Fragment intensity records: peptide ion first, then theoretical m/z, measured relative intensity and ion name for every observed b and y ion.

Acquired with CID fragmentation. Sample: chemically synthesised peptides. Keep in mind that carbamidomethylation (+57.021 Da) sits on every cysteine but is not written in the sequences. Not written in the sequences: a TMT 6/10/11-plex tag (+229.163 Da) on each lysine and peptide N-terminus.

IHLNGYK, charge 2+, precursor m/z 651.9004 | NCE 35
343.25 55 b1
376.28 25 y1
480.31 80 b2
539.34 10 y2
593.40 42 b3
596.36 41 y3
707.44 23 b4
710.40 81 y4
764.46 7 b5
823.49 57 y5
927.52 13 b6
960.55 100 y6

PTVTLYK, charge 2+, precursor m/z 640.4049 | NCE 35
376.28 43 y1
377.24 7 y4^2+
428.27 30 b2
527.34 49 b3
539.34 62 y2
628.39 31 b4
652.42 32 y3
741.47 34 b5
753.47 100 y4
852.54 25 y5
904.53 26 b6
953.59 17 y6

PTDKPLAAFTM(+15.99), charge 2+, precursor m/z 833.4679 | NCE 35
267.10 2 y2
414.17 2 y3
428.27 2 b2
485.21 3 y4
499.31 2 b5^2+
543.30 84 b3
556.24 17 y5
591.37 36 b7^2+
619.84 2 y9^2+
626.89 64 b8^2+
669.33 2 y6
670.36 1 y10^2+
700.42 100 b9^2+
750.94 78 b10^2+
766.38 12 y7
900.56 15 b4
1110.69 7 b6
1123.64 42 y8
1181.73 10 b7
1238.67 2 y9
1252.77 10 b8
1339.71 2 y10
1399.83 5 b9
1500.88 1 b10

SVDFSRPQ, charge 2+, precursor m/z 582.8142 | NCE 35
244.13 13 y2
317.20 6 b1
317.67 1 y5^2+
400.23 2 y3
416.27 6 b2
424.72 1 y7^2+
461.25 72 b6^2+
487.26 5 y4
509.78 16 b7^2+
531.30 100 b3
634.33 79 y5
678.37 7 b4
749.36 8 y6
765.40 8 b5
848.43 5 y7
921.50 5 b6

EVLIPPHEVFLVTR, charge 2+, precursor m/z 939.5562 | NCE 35
359.21 8 b1
458.28 14 b2
571.37 48 b3
572.83 9 b8^2+
597.84 1 y10^2+
622.37 3 b9^2+
635.39 1 y5
684.45 54 b4
695.90 3 b10^2+
734.46 4 y6
752.44 1 b11^2+
781.50 1 b5
863.50 1 y7
1000.56 2 y8
1097.61 4 y9
1144.66 2 b8
1194.66 100 y10
1307.75 9 y11
1420.83 6 y12
1519.90 4 y13

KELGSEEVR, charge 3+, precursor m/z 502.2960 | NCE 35
175.12 6 y1
274.19 28 y2
294.22 1 b1^2+
358.74 6 b2^2+
403.23 2 y3
415.28 6 b3^2+
443.79 3 b4^2+
459.73 8 y8^2+
551.83 20 b6^2+
616.35 100 b7^2+
619.30 2 y5
665.88 12 b8^2+
676.33 6 y6
789.41 3 y7
829.55 1 b3
918.45 1 y8